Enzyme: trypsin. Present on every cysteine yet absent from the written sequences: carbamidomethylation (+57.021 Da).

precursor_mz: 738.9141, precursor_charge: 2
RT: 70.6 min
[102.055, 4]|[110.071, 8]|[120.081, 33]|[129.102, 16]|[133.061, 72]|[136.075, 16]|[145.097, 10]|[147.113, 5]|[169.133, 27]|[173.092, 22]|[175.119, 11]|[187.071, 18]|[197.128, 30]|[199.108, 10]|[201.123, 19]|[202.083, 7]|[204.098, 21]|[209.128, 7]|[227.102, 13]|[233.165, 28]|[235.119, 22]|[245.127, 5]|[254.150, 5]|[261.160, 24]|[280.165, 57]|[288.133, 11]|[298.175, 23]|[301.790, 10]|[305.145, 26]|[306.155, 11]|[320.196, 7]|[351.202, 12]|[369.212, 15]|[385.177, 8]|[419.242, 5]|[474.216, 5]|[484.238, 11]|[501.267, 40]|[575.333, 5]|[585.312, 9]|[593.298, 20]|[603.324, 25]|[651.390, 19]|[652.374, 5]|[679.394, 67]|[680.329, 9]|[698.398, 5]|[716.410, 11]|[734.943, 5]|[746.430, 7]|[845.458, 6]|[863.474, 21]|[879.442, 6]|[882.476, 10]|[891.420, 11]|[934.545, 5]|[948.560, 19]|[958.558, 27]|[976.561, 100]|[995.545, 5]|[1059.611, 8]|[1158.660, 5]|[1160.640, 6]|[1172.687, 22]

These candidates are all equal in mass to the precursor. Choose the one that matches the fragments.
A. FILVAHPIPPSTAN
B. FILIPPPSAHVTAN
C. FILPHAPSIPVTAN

Candidate C: FILPHAPSIPVTAN.

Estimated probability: 99%
Fragment ions:
immonium H 110.071
immonium F 120.081
y1 133.061
int TA-CO 145.097
int PV-CO 169.133
int TA 173.092
y2-NH3 187.071
int PV 197.128
int SI 201.123
y2 204.098
a2 233.165
int PH 235.119
b2 261.160
int PSI-H2O 280.165
int PSI 298.175
y3 305.145
int PHA 306.155
int APSI 369.212
int LPHA 419.242
y5-NH3 484.238
y5 501.267
int PHAPSI 603.324
b6 679.394
b8 863.474
a9 948.560
b9-H2O 958.558
b9 976.561
b11 1172.687